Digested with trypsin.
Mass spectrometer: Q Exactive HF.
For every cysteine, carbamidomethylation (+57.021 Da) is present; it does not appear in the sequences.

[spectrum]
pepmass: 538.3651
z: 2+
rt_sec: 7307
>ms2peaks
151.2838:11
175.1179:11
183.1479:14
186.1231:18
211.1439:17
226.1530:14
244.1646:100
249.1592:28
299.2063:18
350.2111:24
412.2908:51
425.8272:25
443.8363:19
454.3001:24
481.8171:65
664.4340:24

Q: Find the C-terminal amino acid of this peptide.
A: K = lysine.

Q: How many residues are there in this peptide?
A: Peptide length = 10 residues.

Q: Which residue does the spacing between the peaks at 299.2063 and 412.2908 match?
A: Observed difference: 113.0845. Matching residue: leucine or isoleucine (L/I). Residue mass: 113.0841.

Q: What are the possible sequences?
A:
#1 IGKLPIPIPK [confident]

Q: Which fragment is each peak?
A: {"y_2": 244.1646, "y_4": 454.3001, "y_6": 664.4340, "y_9 2+": 481.8171, "b_3": 299.2063, "b_4": 412.2908, "y_2-H2O": 226.1530, "int(LP-CO)": 183.1479, "int(GK)": 186.1231, "int(LP)": 211.1439}

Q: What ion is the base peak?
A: Ion: y_2. m/z: 244.1646. Corresponds to the last 2 residues (PK), charge 1+.

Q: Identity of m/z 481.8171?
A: m/z 481.8171 is due to y_9 2+, that is, the last 9 residues (GKLPIPIPK), charge 2+.